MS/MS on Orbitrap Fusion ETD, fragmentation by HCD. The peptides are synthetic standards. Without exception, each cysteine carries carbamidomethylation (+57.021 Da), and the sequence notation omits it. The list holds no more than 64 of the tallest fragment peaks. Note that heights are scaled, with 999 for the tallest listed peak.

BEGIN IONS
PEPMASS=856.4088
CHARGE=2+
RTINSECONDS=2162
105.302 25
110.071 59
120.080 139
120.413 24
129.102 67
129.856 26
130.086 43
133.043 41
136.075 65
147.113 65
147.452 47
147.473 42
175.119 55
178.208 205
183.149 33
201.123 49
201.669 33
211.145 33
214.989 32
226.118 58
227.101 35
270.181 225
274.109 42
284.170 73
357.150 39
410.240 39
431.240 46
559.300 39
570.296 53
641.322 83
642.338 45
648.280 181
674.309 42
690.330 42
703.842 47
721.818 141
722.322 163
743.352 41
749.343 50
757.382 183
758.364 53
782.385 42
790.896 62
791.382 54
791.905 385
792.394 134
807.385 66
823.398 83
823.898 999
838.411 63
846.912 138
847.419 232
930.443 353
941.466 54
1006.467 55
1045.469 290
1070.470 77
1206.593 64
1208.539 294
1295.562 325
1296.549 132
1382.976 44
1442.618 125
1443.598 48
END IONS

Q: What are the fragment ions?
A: y1+ +K at 147.113 | y2+ +H at 284.170 | y3+ +F at 431.240 | y4+ +Q at 559.300 | y8+ at 930.443 | y9+ +D at 1045.469 | y10+ +Y at 1208.539 | y11+ +S at 1295.562 | y11++ at 648.280 | y12+ +F at 1442.618 | y12++ at 721.818 | b3+ +VGI at 270.181 | b7+ at 782.385 | y1-NH3+ at 130.086 | a2+ at 129.102 | H immonium at 110.071 | F immonium at 120.080 | Y immonium at 136.075 | y12++ 13C at 722.322 | y11+ 13C at 1296.549 | y12+ 13C at 1443.598

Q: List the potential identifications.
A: VGIFSYDGAQDQFHK (confidence 99%)

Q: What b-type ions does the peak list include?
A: b3 and b7.

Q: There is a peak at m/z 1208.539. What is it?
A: m/z 1208.539 is assigned as y10+, that is, the last 10 residues (YDGAQDQFHK), charge 1+.